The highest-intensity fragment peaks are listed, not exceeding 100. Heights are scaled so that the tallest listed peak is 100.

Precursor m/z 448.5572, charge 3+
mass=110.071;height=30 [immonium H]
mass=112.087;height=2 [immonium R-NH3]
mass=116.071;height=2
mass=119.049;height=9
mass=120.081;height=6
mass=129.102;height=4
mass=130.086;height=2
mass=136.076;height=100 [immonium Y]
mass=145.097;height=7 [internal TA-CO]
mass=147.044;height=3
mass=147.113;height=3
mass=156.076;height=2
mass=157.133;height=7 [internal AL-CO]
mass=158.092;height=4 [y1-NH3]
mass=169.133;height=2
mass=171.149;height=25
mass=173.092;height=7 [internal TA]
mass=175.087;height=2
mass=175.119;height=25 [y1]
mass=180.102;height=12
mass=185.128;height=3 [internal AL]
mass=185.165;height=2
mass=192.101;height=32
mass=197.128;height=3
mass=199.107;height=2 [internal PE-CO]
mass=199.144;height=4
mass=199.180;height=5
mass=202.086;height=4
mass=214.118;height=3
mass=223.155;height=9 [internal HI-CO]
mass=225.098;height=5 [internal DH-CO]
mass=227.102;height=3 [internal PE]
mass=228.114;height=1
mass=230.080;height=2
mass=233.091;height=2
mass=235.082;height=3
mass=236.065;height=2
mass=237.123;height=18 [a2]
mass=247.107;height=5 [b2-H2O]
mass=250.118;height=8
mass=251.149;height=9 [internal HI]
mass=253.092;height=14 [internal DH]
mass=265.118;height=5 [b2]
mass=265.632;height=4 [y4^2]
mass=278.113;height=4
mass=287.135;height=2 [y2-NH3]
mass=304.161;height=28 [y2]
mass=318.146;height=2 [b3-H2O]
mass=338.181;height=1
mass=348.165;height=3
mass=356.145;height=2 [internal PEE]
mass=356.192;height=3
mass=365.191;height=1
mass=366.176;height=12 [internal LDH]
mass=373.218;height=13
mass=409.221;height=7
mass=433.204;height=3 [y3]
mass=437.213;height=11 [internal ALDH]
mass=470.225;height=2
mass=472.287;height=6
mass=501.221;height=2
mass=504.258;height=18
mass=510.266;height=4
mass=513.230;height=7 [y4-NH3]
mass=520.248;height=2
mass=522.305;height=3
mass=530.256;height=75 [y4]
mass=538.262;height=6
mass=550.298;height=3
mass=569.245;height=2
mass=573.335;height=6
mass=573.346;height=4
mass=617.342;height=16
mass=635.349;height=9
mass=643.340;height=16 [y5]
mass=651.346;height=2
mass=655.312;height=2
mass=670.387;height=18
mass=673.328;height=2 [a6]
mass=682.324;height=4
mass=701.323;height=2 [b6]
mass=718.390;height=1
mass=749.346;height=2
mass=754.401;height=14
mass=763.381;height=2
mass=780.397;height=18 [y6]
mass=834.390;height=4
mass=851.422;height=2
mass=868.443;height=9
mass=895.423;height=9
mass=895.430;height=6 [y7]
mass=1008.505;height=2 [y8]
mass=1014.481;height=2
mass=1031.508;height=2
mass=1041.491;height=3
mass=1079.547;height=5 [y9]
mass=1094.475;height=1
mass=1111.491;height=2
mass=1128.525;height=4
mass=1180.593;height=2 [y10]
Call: YTALDHIPEER
P(correct): 99%
Modified residues: none
Calculated mass: 1342.6517 Da
Error: -1.5 ppm
Bonds covered: 10 of 10
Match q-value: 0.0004
Precursor neutral mass: 1342.650 Da
Order not fixed by the main ion series: none

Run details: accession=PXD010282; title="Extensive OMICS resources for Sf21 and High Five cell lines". Organisms in this study: Spodoptera frugiperda and Trichoplusia ni. Cleaved with trypsin. Fragment peaks have been charge-reduced to 1+ wherever their charge could be determined.